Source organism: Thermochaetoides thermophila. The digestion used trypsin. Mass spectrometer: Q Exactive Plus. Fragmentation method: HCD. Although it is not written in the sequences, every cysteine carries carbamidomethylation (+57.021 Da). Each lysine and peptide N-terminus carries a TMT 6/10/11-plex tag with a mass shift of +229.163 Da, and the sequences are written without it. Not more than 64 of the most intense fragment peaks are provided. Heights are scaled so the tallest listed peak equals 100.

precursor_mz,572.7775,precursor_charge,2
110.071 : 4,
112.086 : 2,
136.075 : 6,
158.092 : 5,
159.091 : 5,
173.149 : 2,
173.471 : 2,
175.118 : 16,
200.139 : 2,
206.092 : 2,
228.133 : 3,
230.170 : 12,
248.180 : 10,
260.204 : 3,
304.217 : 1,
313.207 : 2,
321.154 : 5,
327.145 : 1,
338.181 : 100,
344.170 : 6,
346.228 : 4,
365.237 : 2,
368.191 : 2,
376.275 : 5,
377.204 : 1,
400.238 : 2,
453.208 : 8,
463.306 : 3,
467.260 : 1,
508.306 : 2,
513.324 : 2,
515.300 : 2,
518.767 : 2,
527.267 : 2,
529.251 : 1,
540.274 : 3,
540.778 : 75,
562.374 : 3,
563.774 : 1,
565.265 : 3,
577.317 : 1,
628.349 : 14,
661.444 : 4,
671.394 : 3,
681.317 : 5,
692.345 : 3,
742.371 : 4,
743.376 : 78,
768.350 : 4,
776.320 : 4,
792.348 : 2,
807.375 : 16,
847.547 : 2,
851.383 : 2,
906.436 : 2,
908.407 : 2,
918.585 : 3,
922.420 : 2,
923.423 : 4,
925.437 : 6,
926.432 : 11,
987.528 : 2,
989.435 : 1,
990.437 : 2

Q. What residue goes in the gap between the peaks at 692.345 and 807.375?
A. Peak-to-peak difference 115.030; matches aspartate (D), residue mass 115.027.

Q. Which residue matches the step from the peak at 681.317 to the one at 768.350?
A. Gap 87.033: serine (S), residue mass 87.032.

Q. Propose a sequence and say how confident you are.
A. M[Oxidation]SIDDYR - 0.99

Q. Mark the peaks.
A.
112.086 → R-NH3 immonium
136.075 → Y immonium
158.092 → y1-NH3
175.118 → y1
230.170 → whole tag
321.154 → y2-NH3
338.181 → y2
377.204 → b1
400.238 → b2-CH4SO
453.208 → y3
513.324 → b3-CH4SO
540.778 → precursor-CH4SO²⁺
563.774 → precursor-H2O²⁺
577.317 → b3
628.349 → b4-CH4SO
681.317 → y5
692.345 → b4
743.376 → b5-CH4SO
768.350 → y6
807.375 → b5
906.436 → b6-CH4SO

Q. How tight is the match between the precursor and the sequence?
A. The calculated m/z is 572.7789, so the error is -2.5 ppm.

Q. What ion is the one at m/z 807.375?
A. The ion observed at m/z 807.375 is b5. It represents the first 5 residues (MSIDD), charge 1+.

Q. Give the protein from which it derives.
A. Uncharacterized protein (CTHT_0031120, G0S489, Chaetomium thermophilum), residues 79 to 85.